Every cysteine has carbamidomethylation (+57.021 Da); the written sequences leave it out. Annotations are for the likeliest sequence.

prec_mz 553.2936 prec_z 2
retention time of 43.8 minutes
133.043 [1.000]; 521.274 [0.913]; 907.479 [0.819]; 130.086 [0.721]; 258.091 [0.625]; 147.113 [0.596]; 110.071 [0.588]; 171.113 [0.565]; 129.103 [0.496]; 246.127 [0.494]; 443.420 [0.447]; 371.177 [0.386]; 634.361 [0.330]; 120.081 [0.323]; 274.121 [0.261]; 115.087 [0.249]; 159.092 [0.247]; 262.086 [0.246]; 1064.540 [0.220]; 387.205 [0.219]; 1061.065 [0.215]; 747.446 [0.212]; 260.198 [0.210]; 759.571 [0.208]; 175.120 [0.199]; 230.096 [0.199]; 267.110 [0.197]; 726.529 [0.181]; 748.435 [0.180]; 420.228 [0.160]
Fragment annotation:
147.11	y1 +K
260.20	y2 +I
420.23	y3 +C
521.27	y4 +T
634.36	y5 +I
747.45	y6 +L
907.48	y7 +C
129.10	y1-H2O
130.09	y1-NH3
171.11	a2
371.18	int. PCL
387.21	int. CLI
133.04	imm(C(cam))
Interpretation: TPCLITCIK
P(correct): 0.99
Mods: only the fixed ones | Monoisotopic mass: 1104.5671 Da | Matched intensity: 57% | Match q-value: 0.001 | Source protein: Electron transfer flavoprotein alpha/beta-subunit N-terminal domain-containing protein (HMPREF9195_00089, A0AA87NU80) | Neutral mass: 1104.573 Da | Stretches of unproven order: T1-P2

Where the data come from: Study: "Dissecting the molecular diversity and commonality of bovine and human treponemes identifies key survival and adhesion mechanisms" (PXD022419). Sample conditions: material: cell pellet. The enzyme used for digestion was trypsin. Spectrometer: Q Exactive.